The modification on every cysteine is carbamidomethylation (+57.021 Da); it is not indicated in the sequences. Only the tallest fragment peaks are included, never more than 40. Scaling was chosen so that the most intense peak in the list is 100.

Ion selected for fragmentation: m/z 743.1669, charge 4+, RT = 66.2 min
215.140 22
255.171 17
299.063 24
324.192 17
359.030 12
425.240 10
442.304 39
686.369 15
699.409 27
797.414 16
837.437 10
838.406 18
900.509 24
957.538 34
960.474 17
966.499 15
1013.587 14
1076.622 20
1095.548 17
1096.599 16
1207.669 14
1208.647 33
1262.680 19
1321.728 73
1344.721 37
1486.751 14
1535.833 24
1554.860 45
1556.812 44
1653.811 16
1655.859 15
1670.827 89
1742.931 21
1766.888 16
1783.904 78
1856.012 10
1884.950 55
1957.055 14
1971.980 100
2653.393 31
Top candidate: TLTIIKDDITLSTPLHMAAANGHLPVVK 90%
Chemical formula: C133H225N35O39S; Calculated monoisotopic mass: 2968.6420 Da; Share of listed intensity explained: 27%; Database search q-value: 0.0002; Measured neutral mass: 2968.638 Da
Peak annotations: y15 (1554.860), y4 (442.304), y13 (1344.721), b13-H2O^2 (699.409), b8 (900.509), b2 (215.140), y17 (1742.931), y11 (1076.622), y24-NH3^2 (1262.680), b9 (1013.587), y19 (1957.055), y12 (1207.669), y18 (1856.012)

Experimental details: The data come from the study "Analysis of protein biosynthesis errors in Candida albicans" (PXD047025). This one is from Candida albicans. Recorded for this sample: strain: T0; genotype: wild type; material: cells; medium: YPD; time: exponential phase (OD 1.0-1.5). The digesting enzyme was trypsin. The instrument used was Q Exactive.